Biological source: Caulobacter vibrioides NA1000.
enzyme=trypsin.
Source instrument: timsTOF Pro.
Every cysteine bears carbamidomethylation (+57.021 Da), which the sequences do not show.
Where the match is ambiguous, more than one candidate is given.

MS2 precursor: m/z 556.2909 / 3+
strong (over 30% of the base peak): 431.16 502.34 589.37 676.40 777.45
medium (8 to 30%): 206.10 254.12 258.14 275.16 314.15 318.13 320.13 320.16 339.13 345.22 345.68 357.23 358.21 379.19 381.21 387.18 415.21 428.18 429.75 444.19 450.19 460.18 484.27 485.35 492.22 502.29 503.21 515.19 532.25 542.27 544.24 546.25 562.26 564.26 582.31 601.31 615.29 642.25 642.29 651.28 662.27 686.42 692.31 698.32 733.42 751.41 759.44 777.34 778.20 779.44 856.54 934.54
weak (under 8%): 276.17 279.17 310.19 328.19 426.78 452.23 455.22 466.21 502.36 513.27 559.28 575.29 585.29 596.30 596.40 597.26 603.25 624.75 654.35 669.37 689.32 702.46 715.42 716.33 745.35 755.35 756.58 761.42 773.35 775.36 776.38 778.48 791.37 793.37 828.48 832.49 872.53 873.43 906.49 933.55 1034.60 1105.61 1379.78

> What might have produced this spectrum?
TMSEIATGVTSSLLTR (high)

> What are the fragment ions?
* 276.17 = y2
* 320.13 = b3
* 429.75 = y8-H2O++
* 431.16 = b4-H2O
* 502.34 = y4
* 544.24 = b5-H2O
* 562.26 = b5
* 589.37 = y5
* 615.29 = b6-H2O
* 676.40 = y6
* 716.33 = b7-H2O
* 759.44 = y7-H2O
* 773.35 = b8-H2O
* 777.45 = y7
* 791.37 = b8
* 933.55 = y9
* 1034.60 = y10
* 1105.61 = y11

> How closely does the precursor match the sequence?
Theoretical m/z 556.2942; mass error -5.9 ppm.

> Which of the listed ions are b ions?
b3, b5 and b8.

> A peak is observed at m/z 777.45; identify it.
That's y7 at m/z 777.45, in other words the last 7 residues (TSSLLTR), charge 1+.